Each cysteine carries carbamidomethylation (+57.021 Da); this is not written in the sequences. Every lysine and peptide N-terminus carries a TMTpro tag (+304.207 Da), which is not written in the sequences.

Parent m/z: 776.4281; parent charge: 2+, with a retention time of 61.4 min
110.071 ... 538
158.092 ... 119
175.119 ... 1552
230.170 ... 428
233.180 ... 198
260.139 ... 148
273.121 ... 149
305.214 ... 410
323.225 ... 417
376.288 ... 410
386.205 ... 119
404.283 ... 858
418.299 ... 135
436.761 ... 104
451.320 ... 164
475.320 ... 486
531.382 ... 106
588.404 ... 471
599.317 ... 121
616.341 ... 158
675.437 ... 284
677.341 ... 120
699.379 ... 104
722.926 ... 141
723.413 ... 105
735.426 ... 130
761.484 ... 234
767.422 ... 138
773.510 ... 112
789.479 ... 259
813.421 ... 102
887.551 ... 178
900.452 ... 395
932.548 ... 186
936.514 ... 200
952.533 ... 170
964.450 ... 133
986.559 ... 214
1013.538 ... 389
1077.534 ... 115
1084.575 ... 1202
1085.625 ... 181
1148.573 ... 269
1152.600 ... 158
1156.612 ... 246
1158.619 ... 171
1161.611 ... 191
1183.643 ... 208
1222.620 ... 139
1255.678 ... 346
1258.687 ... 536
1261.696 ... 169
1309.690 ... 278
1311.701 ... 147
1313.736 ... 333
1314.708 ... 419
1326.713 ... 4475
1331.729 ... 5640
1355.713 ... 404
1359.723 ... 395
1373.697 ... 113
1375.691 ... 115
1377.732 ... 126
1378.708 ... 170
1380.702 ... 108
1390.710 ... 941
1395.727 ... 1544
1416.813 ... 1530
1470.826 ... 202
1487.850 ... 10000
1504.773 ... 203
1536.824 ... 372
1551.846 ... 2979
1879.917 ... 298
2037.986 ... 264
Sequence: VALSNM(ox)NVIDR, probability 90%
PTMs: oxidation on M6; Theoretical neutral mass: 1550.8411 Da; Error: +0.3 ppm; Intensity explained: 28%; Bond coverage: 7 of 10; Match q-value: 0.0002; Source protein: Aminopeptidase (Npepps, F1M9V7); Protein's organism: Rattus norvegicus; Observed mass: 1550.842 Da
Fragment matches: y1-NH3 (158.092) | y1 (175.119) | y2-NH3 (273.121) | whole tag (305.214) | a1 (376.288) | y3-NH3 (386.205) | b1 (404.283) | b2 (475.320) | b3 (588.404) | y5-NH3 (599.317) | y5 (616.341) | b4 (675.437) | y6-CH4SO (699.379) | a5 (761.484) | precursor-H2O++ (767.422) | b5 (789.479) | y7-CH4SO (813.421) | y8-CH4SO (900.452) | b6 (936.514) | y8 (964.450) | b7-CH4SO (986.559) | y9-CH4SO (1013.538) | y9 (1077.534) | y10-CH4SO (1084.575) | b8-CH4SO (1085.625) | y10 (1148.573) | b10-CH4SO (1313.736) | b10-H2O (1359.723) | b10 (1377.732) | precursor (1551.846)

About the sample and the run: Biological source: Rattus norvegicus. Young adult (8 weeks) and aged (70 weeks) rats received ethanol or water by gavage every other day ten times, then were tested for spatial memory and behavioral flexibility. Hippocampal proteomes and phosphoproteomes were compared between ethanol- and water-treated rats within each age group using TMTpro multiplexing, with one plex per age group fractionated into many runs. Experimental condition: material: hippocampus; time: young adult (8 weeks old at start); tmt mix: ethanol gavage and water gavage rats; fraction: 7. Digestion of the proteins employed trypsin. Measured on Q Exactive HF.